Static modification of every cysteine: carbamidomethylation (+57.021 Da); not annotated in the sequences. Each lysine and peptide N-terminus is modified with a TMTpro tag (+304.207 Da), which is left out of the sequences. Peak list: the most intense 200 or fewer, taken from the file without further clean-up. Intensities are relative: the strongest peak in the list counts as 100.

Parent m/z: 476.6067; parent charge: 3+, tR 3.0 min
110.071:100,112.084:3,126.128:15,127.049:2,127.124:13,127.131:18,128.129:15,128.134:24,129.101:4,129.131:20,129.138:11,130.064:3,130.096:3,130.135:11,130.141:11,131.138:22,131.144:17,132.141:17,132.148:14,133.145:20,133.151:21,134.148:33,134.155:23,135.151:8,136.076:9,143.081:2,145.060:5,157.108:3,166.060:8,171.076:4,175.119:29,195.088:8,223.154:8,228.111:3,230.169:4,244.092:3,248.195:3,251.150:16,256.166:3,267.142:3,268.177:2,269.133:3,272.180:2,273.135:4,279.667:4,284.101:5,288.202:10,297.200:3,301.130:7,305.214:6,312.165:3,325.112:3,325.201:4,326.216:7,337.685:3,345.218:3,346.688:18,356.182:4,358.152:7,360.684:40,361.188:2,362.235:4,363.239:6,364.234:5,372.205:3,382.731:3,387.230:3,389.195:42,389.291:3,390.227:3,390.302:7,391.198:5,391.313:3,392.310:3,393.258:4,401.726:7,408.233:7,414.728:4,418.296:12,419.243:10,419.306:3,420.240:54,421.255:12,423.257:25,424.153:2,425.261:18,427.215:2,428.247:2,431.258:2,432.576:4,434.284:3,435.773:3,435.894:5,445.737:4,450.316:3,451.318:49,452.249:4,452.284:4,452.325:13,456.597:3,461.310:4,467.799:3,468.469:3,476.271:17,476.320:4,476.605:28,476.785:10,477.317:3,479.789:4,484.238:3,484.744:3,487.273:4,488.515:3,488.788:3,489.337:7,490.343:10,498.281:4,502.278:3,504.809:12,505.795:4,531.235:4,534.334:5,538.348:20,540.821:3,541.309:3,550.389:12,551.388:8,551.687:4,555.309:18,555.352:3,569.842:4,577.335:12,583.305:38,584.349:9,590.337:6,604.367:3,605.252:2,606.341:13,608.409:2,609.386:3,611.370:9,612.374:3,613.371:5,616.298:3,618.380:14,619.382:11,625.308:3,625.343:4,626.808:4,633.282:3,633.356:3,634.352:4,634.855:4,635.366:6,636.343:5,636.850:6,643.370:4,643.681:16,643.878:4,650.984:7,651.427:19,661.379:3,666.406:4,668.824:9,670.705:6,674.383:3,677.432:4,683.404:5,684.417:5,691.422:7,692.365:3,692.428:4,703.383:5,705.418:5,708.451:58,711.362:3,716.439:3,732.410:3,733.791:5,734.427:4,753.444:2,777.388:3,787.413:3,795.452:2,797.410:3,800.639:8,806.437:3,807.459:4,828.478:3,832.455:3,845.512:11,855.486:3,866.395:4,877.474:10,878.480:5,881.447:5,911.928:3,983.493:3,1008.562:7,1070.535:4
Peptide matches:
1) DYHGLIHIR | 0.99
Modified residues: only the fixed ones
Elemental formula: C59[13C]7H103N17[15N]2O16
Calculated monoisotopic mass: 1426.8006 Da
Precursor error: -1.6 ppm
Explained intensity: 57%
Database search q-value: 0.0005
Source protein: Elongator complex protein 4 (ELP4, Q96EB1)
Protein positions: 343-351
Protein's organism: Homo sapiens
Residues whose order the peaks leave open: none
Labelled peaks: 175.119 [y1] | 288.202 [y2] | 425.261 [y3] | 538.348 [y4] | 651.427 [y5] | 326.216 [y5++] | 708.451 [y6] | 845.512 [y7] | 423.257 [y7++] | 1008.562 [y8] | 420.240 [b1] | 583.305 [b2] | 360.684 [b3++] | 777.388 [b4] | 389.195 [b4++] | 445.737 [b5++] | 502.278 [b6++] | 157.108 [y1-H2O] | 408.233 [y3-NH3] | 691.422 [y6-NH3] | 828.478 [y7-NH3] | 555.309 [a2] | 692.365 [a3] | 476.605 [parent+++] | 195.088 [int(HG)] | 223.154 [int(IH-CO)] | 251.150 [int(IH)] | 273.135 [int(YH-CO)] | 301.130 [int(YH)] | 358.152 [int(YHG)] | 364.234 [int(LIH)] | 421.255 [int(HGLI)] | 477.317 [int(LIHI)] | 110.071 [immonium H] | 136.076 [immonium Y] | 305.214 [intact tag] | 126.128 [reporter] | 127.124 [reporter] | 127.131 [reporter] | 128.129 [reporter] | 128.134 [reporter] | 129.131 [reporter] | 129.138 [reporter] | 130.135 [reporter] | 130.141 [reporter] | 131.138 [reporter] | 131.144 [reporter] | 132.141 [reporter] | 132.148 [reporter] | 133.145 [reporter] | 133.151 [reporter] | 134.148 [reporter] | 134.155 [reporter] | 135.151 [reporter] | 361.188 [b3++ isotope] | 692.428 [y6-NH3 isotope]

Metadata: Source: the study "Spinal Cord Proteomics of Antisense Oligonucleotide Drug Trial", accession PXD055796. The sample originates from Homo sapiens. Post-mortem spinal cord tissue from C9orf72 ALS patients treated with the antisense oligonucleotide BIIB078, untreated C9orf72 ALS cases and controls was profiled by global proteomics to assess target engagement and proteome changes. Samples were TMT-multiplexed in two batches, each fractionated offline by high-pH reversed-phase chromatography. Recorded for this sample: run type: fraction series; material: spinal cord tissue; extract: high-pH reversed-phase peptide fraction; fraction: 87. The proteins were cleaved with trypsin. Fragmentation by HCD; spectra measured on Orbitrap Astral.